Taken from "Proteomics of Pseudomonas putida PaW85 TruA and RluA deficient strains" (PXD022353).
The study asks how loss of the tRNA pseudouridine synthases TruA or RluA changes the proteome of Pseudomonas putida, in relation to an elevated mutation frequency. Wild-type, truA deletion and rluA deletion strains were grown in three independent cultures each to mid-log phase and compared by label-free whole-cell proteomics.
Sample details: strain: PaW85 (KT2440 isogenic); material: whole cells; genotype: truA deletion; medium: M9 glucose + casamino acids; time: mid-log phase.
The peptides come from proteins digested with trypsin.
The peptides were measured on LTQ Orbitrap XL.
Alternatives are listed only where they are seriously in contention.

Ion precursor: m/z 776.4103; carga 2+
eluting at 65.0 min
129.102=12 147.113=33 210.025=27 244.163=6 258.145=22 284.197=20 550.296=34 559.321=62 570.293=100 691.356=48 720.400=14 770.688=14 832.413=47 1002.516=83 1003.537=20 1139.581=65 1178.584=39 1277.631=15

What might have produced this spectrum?
AVLEHGITGNGEVQK 0.99

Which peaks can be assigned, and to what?
570.293	y11(2+)
1002.516	y10
1139.581	y11
691.356	y13(2+)
832.413	y8
1178.584	b12
550.296	b5
147.113	y1
258.145	y2-17
284.197	b3
1277.631	b13
720.400	b7
129.102	y1-18